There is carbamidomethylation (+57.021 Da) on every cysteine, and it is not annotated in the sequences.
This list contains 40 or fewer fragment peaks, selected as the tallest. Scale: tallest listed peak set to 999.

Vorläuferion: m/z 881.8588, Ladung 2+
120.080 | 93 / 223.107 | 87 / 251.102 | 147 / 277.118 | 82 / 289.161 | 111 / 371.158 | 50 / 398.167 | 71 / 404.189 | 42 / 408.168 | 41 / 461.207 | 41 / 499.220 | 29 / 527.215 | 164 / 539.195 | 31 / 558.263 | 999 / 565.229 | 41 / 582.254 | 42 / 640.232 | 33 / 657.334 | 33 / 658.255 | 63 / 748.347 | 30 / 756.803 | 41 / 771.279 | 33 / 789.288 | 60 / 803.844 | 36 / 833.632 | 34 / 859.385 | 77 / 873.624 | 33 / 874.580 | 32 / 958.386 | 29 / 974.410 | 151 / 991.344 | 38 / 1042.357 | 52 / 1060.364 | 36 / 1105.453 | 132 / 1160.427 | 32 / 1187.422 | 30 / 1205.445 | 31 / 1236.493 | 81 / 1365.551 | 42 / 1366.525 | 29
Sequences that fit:
#1 SYFEMMDSS[Formyl]VPGDNR (0.70)
#2 SYFEMMDS[Formyl]SVPGDNR (0.20)
Organism: Haloferax mediterranei
Neutral mass: 1761.703 Da
Annotated peaks (first sequence):
mz,ion
558.26,y5
527.22,b4
974.41,y9
251.10,b2
1105.45,y10
289.16,y2
120.08,imm. F
223.11,a2
277.12,internal FE
1236.49,y11
859.39,y8
398.17,b3
658.26,b5
789.29,b6
1365.55,y12
404.19,y3
756.80,y13^2
461.21,y4
991.34,b8
640.23,b5-H2O
771.28,b6-H2O
657.33,y6
539.20,internal FEMM
1205.45,b10
1187.42,b10-H2O
499.22,a4

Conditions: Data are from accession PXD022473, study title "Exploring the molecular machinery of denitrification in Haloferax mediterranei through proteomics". Sample organism: Haloferax mediterranei ATCC 33500. Sample conditions: strain: R-4 (ATCC 33500); material: membrane fraction (detergent micelles); genotype: wild type; treatment: anaerobic with 50 mM nitrate (denitrifying); time: 6 days anaerobic incubation; medium: 20% salt water with 0.5% yeast extract; extract: Triton X-100 solubilised membrane proteins; method: reversed-phase peptide LC, positive ESI QTOF, Auto MS/MS. Protease used: trypsin. Fragmented using CID.